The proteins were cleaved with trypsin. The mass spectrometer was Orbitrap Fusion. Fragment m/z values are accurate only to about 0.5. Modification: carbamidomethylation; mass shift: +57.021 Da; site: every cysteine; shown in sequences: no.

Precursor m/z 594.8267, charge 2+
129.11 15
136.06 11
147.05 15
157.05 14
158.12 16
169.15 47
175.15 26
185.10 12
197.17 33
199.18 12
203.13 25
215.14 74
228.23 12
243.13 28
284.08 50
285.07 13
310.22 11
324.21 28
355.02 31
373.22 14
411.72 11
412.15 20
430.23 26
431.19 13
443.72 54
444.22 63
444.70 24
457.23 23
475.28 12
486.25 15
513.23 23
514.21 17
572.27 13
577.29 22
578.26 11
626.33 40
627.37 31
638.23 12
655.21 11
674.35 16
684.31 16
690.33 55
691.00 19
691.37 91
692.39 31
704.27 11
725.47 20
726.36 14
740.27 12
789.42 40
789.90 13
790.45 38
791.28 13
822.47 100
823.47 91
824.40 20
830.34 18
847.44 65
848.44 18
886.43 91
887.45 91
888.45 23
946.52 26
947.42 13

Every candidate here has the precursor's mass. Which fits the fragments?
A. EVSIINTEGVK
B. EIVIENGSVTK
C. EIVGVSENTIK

EIVGVSENTIK, candidate C. b and y ions with a match: 3 for A, 4 for B and 7 for C.

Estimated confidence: 99%
Assignments:
147.05  y1
475.28  y4
691.37  y6
790.45  y7
847.44  y8
946.52  y9
243.13  b2
129.11  y1-H2O
457.23  y4-H2O
674.35  y6-NH3
324.21  b3-H2O
215.14  a2
692.39  y6 isotope
791.28  y7 isotope
848.44  y8 isotope
947.42  y9 isotope